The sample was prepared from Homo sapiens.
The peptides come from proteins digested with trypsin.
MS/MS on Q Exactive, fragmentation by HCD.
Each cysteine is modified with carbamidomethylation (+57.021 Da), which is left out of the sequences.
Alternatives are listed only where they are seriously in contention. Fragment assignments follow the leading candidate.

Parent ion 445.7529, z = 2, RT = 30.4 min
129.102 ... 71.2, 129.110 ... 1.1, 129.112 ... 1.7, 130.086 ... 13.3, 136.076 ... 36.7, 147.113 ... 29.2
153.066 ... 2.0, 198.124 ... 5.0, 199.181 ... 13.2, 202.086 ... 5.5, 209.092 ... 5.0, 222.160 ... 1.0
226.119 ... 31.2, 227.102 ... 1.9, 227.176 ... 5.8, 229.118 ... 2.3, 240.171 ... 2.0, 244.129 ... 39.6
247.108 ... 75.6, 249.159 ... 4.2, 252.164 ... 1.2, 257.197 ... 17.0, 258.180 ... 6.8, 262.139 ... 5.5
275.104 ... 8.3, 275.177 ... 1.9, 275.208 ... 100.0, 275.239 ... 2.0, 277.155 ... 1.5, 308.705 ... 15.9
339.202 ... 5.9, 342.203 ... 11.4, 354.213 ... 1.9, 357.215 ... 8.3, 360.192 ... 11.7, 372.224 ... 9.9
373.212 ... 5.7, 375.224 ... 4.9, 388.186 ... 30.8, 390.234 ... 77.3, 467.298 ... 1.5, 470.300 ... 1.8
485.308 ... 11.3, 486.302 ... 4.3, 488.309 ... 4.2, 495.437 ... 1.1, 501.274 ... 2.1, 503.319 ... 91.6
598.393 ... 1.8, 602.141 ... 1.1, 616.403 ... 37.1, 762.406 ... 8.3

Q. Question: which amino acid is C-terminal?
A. That is lysine (K).

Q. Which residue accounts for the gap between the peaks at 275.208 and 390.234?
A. Here the gap is 115.026, a match for aspartate (D) with its residue mass of 115.027.

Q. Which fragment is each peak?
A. y1 = 147.113, y2 = 275.208, y3 = 390.234, y4 = 503.319, y4++ = 252.164, y5 = 616.403, y5++ = 308.705, b2 = 275.104, b3 = 388.186, b4 = 501.274, y1-H2O = 129.102, y1-NH3 = 130.086, y2-H2O = 257.197, y2-NH3 = 258.180, y3-H2O = 372.224, y3-NH3 = 373.212, y4-H2O = 485.308, y5-H2O = 598.393, a2 = 247.108, a3 = 360.192, int LL-CO = 199.181, int LL = 227.176, int LD = 229.118, int DK = 244.129, int YL-CO = 249.159, int YL = 277.155, int LLD = 342.203, int LDK = 357.215, int LLDK = 470.300, Imm-Y = 136.076

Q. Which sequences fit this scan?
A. {"[-17.0265]-QYLLDKK": "very high"}

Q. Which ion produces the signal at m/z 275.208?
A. mz=275.208; ion=y2; description=the last 2 residues (KK), charge 1+

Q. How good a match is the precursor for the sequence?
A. The m/z calculates to 445.7527, so the error is +0.4 ppm.

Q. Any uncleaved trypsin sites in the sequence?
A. The number of missed sites is 1: after K6.

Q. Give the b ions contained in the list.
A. b2, b3 and b4.